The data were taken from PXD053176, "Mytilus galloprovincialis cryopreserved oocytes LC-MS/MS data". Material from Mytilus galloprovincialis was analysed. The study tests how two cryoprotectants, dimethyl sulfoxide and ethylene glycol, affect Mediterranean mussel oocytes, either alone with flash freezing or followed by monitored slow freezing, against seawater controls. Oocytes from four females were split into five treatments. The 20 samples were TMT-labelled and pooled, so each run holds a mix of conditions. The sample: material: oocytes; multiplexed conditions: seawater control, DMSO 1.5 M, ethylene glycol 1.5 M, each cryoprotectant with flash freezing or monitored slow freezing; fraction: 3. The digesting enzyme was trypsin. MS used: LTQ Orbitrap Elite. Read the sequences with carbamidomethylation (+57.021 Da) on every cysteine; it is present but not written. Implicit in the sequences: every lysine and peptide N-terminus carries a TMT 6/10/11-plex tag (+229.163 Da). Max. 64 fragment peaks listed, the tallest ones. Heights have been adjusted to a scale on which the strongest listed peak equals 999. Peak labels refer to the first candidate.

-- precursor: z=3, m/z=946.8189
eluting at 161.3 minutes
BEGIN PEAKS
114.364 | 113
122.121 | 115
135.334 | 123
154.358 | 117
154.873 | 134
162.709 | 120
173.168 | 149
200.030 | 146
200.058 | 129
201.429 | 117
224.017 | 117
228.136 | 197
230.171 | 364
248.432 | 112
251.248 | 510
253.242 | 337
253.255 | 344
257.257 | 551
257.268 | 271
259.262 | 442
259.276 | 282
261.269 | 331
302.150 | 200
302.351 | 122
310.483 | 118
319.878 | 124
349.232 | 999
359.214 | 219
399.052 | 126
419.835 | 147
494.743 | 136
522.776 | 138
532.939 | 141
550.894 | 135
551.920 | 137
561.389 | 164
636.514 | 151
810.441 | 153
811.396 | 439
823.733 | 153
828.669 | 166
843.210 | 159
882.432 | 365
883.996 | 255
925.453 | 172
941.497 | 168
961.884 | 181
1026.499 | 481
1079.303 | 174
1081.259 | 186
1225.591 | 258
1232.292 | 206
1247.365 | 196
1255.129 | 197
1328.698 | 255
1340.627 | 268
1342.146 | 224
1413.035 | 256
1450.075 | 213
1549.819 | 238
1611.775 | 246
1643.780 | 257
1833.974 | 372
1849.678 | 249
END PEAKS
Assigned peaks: 811.396: y7; 882.432: y8 +A; 1225.591: y11 +TEL; 1340.627: y12 +D; 1611.775: y15 +TAV; 359.214: b1 +E; 1328.698: b10; 1026.499: b7-NH3; 230.171: whole tag
First choice: EINRDEGIATAVDTELATFTATDR, 0.90
PTMs: only the fixed ones | Molecular formula: C117[13C]4H197N32[15N]O45 | Bond coverage: 7 of 23 | Source protein: Neural-cadherin (MGAL_10B017719, A0A8B6EUY3) | Organism: Mytilus galloprovincialis | Observed mass: 2837.435 Da